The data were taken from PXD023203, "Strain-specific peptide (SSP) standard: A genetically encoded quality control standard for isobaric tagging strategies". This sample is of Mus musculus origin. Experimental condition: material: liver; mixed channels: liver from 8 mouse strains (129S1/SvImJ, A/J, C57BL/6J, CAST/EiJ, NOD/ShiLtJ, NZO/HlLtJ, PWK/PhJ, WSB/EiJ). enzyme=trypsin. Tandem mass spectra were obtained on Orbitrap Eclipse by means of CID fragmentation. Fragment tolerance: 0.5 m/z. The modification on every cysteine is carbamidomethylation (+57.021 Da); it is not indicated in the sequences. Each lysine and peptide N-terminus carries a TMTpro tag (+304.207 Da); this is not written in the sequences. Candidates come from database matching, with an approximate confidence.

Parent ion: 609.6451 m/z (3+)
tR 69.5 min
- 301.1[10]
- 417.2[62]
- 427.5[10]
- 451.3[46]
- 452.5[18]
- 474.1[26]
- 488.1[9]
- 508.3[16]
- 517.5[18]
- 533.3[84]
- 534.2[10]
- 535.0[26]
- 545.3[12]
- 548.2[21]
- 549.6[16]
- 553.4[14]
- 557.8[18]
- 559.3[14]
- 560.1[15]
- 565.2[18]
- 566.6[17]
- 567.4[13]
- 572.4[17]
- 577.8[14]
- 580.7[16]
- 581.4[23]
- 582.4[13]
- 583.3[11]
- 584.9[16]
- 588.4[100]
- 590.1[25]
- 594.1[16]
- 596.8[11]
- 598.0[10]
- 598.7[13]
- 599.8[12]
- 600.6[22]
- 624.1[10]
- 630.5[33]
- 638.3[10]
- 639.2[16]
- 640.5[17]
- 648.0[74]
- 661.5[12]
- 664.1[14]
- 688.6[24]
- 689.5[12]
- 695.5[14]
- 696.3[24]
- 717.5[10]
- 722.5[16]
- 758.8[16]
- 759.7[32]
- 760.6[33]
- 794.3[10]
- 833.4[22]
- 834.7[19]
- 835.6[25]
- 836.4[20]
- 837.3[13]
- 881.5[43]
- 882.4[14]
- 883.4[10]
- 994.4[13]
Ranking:
* LDYHISVQNM[Oxidation]MR (confidence 50%)
* LDYHISVQNMM[Oxidation]R (confidence 45%)
Species: Mus musculus
Fragment matches, taking the likeliest candidate:
b4^2: 417.2
b6^2: 517.5
b2: 533.3
b2 isotope: 534.2
b8^2: 630.5
y10^2: 648.0
y5: 695.5
b3: 696.3
y6: 794.3
b4: 833.4
y7: 881.5
y7 isotope: 882.4
y8: 994.4